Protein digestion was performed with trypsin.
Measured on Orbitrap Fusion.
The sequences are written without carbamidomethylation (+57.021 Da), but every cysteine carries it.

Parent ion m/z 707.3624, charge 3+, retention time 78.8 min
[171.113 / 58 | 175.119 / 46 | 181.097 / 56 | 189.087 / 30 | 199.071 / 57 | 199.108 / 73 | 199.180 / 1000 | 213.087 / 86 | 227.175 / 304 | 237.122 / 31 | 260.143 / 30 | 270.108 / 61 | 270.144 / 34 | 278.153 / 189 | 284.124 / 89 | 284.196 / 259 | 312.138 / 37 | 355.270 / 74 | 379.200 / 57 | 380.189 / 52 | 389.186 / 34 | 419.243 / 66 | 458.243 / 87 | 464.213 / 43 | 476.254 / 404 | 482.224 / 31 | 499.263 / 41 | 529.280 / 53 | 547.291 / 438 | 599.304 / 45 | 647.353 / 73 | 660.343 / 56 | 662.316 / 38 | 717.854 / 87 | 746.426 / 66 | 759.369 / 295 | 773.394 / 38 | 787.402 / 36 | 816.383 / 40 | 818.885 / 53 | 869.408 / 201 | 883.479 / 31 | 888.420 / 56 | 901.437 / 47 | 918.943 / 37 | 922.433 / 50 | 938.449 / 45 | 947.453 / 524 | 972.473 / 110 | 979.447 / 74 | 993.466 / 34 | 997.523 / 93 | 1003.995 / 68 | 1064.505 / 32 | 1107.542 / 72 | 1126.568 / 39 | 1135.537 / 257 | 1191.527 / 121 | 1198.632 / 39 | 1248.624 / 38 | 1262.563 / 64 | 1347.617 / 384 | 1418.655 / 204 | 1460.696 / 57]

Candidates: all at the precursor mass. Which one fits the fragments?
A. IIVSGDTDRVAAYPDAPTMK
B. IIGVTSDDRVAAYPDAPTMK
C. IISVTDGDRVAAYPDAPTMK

B

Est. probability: 99%
Fragment annotation: 199.18 a2 | 947.45 y18^2 | 547.29 y5 | 476.25 y4 | 227.18 b2 | 759.37 y7 | 284.20 b3 | 869.41 y16^2 | 278.15 y2 | 284.12 internal PDA | 717.85 y13^2 | 458.24 y4-H2O | 213.09 internal PD | 199.11 internal PT | 1004.00 y19^2 | 171.11 internal IG | 379.20 y3 | 181.10 y3-H2O^2 | 660.34 y12^2 | 529.28 y5-H2O | 818.89 y15^2 | 380.19 y7^2 | 922.43 y8 | 938.45 y18-H2O^2 | 1198.63 b12 | 662.32 y6 | 918.94 y17^2 | 787.40 b15^2 | 270.14 internal APT | 993.47 y9 | 1064.51 y10 | 482.22 internal PDAPT | 189.09 internal TS | 260.14 y2-H2O